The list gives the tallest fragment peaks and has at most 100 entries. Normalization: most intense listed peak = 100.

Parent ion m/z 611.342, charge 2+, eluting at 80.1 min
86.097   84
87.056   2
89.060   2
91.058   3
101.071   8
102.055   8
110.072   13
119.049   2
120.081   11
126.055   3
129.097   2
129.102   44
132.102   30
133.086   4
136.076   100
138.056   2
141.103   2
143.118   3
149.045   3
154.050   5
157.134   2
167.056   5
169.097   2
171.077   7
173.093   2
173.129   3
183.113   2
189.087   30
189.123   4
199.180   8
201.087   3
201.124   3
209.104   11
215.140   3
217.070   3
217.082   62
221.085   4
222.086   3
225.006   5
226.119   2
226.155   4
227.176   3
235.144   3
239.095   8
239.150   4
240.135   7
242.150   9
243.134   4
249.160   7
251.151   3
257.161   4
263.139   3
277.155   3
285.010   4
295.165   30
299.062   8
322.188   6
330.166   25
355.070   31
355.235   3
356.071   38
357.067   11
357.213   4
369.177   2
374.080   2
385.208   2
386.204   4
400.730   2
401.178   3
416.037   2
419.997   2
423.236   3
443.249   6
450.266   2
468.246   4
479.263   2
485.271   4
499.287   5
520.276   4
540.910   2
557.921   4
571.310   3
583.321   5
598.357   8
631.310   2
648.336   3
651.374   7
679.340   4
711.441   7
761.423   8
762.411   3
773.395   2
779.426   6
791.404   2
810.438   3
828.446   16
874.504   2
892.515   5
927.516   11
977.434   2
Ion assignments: imm(L/I) = 86.10, imm(Q) = 101.07, imm(E) = 102.06, y(1) = 132.10, imm(Y) = 136.08, a(2) = 189.09, IL-CO internal = 199.18, EI-CO internal = 215.14, b(2) = 217.08, IL internal = 227.18, VY-CO internal = 235.14, LQ internal = 242.15, EI internal = 243.13, QK internal = 257.16, VY internal = 263.14, y(2)-H2O = 277.16, y(2) = 295.17, b(3) = 330.17, ILQ internal = 355.24, KEV internal = 357.21, QKE internal = 386.20, b(4) = 443.25, QKEV internal = 485.27, LQKE internal = 499.29, KEVY internal = 520.28, b(5) = 571.31, y(5) = 651.37, y(6)-H2O = 761.42, y(6)-NH3 = 762.41, y(6) = 779.43, b(7)-H2O = 810.44, b(7) = 828.45, y(7)-H2O = 874.50, y(7) = 892.52, b(8) = 927.52
Assignment: SEILQKEVYL (prob. 99%)
Modified residues: none
Chemical formula: C56H92N12O18
Bonds covered: 7 of 9
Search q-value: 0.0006
Protein's organism: Homo sapiens

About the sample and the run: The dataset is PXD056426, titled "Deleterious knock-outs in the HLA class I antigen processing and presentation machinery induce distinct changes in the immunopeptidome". The sample analysed here came from Homo sapiens. Sample conditions: strain: HAP1; material: cultured cells; extract: HLA class I immunopeptides (W6/32 immunoprecipitation). Prep note: protease digestion skipped. Precursors were fragmented using HCD; instrument: Q Exactive HF.